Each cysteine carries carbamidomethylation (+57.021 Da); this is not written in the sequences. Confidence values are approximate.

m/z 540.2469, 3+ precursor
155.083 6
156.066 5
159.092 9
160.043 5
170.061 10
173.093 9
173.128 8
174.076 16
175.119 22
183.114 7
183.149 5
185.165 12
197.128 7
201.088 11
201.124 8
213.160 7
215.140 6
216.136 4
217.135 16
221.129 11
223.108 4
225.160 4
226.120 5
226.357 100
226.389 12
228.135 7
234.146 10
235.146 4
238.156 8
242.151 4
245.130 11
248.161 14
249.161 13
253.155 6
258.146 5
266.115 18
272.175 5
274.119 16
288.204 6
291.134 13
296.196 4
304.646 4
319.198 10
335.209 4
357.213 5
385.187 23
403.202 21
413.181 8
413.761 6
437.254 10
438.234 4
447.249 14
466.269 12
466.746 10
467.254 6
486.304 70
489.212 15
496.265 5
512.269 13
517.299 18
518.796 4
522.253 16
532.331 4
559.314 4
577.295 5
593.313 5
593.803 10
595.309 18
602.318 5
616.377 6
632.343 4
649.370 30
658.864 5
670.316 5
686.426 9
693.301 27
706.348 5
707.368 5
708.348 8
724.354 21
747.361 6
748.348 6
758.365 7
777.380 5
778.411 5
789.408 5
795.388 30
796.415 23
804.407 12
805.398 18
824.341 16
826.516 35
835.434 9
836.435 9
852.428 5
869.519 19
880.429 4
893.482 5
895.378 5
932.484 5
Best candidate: KMNDFGMAEEFATK (very strong)
Formula: C70H107N17O23S2
Monoisotopic mass: 1617.7167 Da
Precursor error: +1.3 ppm
Intensity explained: 16%
Protein match: Protein TANC2 (TANC2, Q9HCD6)
Location: 1303-1316
Species: Homo sapiens
Measured neutral mass: 1617.719 Da
Fragment assignments: 248.161 y2 +TK; 319.198 y3 +A; 466.269 y4 +F; 595.309 y5 +E; 724.354 y6 +E; 795.388 y7 +A; 489.212 b4; 693.301 b6 +FG; 824.341 b7 +M; 895.378 b8 +A; 577.295 y5-18; 706.348 y6-18; 777.380 y7-18

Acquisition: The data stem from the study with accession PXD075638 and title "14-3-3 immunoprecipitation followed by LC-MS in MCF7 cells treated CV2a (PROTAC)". Sample source (organism): Homo sapiens. Conditions of this sample: strain: MCF7; material: cells; extract: pan-14-3-3 immunoprecipitation. Proteolytic enzyme: trypsin. Acquisition: HCD on Orbitrap Exploris 480.